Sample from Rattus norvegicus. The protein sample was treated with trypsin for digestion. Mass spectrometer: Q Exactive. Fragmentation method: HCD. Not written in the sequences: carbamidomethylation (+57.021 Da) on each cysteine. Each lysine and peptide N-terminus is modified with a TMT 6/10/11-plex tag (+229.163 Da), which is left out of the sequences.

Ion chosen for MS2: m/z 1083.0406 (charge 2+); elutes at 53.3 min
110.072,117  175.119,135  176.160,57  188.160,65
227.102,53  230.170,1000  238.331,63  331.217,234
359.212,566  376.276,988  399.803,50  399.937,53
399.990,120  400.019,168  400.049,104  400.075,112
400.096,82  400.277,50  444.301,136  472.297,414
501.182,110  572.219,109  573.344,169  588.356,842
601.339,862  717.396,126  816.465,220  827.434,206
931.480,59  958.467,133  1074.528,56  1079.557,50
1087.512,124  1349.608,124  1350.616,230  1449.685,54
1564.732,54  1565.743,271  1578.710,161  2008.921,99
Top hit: ELEPEMEFDVEPDK
Posterior probability: 99%
Lower-ranked matches: -
PTMs: only the fixed ones
Elemental formula: C90[13C]8H151N17[15N]2O33S
Precursor mass error: +0.7 ppm
Matched intensity: 74%
Bond coverage: 11 of 13
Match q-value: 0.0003
Protein: Pinin (Pnn, D3ZAY8)
Position in protein: 423-436
Protein's organism: Rattus norvegicus
Neutral mass: 2164.067 Da
Annotation:
110.072,117(n/a)  175.119,135(n/a)  176.160,57(n/a)  188.160,65(n/a)
227.102,53(int(EP))  230.170,1000(intact tag)  238.331,63(n/a)  331.217,234(a(1))
359.212,566(b(1))  376.276,988(y(1))  399.803,50(n/a)  399.937,53(n/a)
399.990,120(n/a)  400.019,168(n/a)  400.049,104(n/a)  400.075,112(n/a)
400.096,82(n/a)  400.277,50(n/a)  444.301,136(a(2))  472.297,414(b(2))
501.182,110(n/a)  572.219,109(n/a)  573.344,169(a(3))  588.356,842(y(3))
601.339,862(b(3))  717.396,126(y(4))  816.465,220(y(5))  827.434,206(b(5))
931.480,59(y(6))  958.467,133(b(6))  1074.528,56(precursor-NH3^2)  1079.557,50(n/a)
1087.512,124(b(7))  1349.608,124(b(9))  1350.616,230(n/a)  1449.685,54(y(10)-H2O)
1564.732,54(y(11))  1565.743,271(n/a)  1578.710,161(n/a)  2008.921,99(n/a)